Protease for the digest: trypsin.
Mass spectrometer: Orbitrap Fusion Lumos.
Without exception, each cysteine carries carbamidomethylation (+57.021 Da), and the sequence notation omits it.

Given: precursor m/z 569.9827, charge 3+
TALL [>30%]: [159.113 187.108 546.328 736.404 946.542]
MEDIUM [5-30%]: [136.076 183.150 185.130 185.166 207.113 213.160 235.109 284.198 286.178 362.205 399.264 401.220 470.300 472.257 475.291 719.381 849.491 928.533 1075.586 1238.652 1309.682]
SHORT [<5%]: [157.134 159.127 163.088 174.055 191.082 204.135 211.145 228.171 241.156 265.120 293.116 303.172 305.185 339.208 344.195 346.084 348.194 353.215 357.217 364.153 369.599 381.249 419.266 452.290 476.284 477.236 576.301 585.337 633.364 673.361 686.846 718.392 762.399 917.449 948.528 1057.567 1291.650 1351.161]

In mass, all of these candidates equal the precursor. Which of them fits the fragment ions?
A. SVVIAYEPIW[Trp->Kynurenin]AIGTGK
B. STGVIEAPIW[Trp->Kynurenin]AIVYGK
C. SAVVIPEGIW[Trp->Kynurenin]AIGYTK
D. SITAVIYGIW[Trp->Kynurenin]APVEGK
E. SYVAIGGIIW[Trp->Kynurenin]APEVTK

Answer: A

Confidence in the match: 90%
Interpreted peaks: y9 (946.542), a2 (159.113), y7 (736.404), y6 (546.328), b2 (187.108), y4 (362.205), y5 (475.291), b3 (286.178), y12 (1309.682), imm(Y) (136.076), int(PI-CO) (183.150), int(VI-CO) (185.166), int(AY-CO) (207.113), y8 (849.491), y7-NH3 (719.381), int(VI) (213.160), int(PIW[Trp->Kynurenin]) (401.220), y10 (1075.586), int(VIA) (284.198), y11 (1238.652), int(AY) (235.109), b5 (470.300), int(PIW[Trp->Kynurenin]A) (472.257), y9-H2O (928.533), b4 (399.264), int(IA) (185.130), y3 (305.185), int(YE) (293.116), int(AYE) (364.153), b5-H2O (452.290), int(PI) (211.145), int(YE-CO) (265.120), y10-H2O (1057.567), y4-H2O (344.195), b7 (762.399), y7-H2O (718.392), y2 (204.135), int(IAY) (348.194), int(IAYE) (477.236), b4-H2O (381.249), int(IA-CO) (157.134), b6 (633.364)